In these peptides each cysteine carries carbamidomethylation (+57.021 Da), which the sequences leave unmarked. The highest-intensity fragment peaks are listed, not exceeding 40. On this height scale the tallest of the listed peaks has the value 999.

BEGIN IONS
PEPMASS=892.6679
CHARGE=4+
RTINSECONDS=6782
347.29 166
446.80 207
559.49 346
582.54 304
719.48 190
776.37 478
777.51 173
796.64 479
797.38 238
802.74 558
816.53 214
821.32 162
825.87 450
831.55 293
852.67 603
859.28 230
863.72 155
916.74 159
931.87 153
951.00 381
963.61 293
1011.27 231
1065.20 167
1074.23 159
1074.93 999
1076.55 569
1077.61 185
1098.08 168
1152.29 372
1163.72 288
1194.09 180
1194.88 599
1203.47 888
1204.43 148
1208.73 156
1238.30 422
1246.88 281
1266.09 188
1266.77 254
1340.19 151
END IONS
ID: LFVDSCVAALSPDGDSSPHYAIIDFNGCLVDGR, probability 0.90
Mods: only the fixed ones
Error: -0.6 ppm
Explained intensity: 54%
Organism: Gallus gallus
Residues whose order the peaks leave open: L1-V7, P12-D15, S16-I22, F25-N26, L29-V30, D31-R33
Assignments: y3 = 347.29, y5 = 559.49, b11(2+) = 582.54, y6 = 719.48, y7 = 776.37, y7+i = 777.51, y22(3+) = 802.74, b7 = 821.32, y23(3+) = 831.55, b17-H2O(2+) = 852.67, y26(3+) = 916.74, b9 = 963.61, y18(2+) = 1011.27, b10 = 1076.55, b10+i = 1077.61, b22(2+) = 1152.29, b11 = 1163.72, y22(2+) = 1203.47, b23(2+) = 1208.73, y23(2+) = 1246.88, b24(2+) = 1266.09

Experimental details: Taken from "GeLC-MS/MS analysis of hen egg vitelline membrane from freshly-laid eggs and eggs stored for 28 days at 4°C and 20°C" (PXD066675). organism=Gallus gallus. Proteolytic enzyme: trypsin. MS instrument: LTQ Orbitrap Velos. The fragment scans are low resolution (about ±0.5 m/z).